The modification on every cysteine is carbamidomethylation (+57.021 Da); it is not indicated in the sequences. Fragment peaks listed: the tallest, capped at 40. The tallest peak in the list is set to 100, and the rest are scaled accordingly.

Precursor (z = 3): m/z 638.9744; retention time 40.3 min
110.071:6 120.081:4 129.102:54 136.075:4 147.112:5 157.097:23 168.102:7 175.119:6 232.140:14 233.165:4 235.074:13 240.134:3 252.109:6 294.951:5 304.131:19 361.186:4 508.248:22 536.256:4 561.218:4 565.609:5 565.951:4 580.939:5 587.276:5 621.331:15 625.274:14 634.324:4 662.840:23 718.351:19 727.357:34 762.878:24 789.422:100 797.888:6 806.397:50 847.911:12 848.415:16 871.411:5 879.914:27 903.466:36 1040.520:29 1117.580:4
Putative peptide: GVM[Oxidation]SAEGNLHNPALFEGR (very strong)
Mods: oxidation on M3
Elemental formula: C81H127N25O27S
Calculated mass: 1913.9054 Da
Precursor error: -2.1 ppm
Matched intensity: 89%
Cleavages seen: 14 of 17
Neutral mass: 1913.901 Da
Peak labels:
110.071 imm. H
120.081 imm. F
129.102 a2
157.097 b2
175.119 y1
232.140 y2
235.074 M[Oxidation]S internal
240.134 b3-CH4SO
252.109 HN internal
304.131 b3
361.186 y3
508.248 y4
621.331 y5
634.324 y11++
662.840 y12++
718.351 y13-H2O++
727.357 y13++
762.878 y14++
789.422 y7
797.888 y15-NH3++
806.397 y15++
847.911 y16-CH4SO++
848.415 y16-CH4SO++ M+1
871.411 y16-NH3++
879.914 y16++
903.466 y8
1040.520 y9

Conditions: Derived from Homo sapiens. The method of fragmentation was HCD.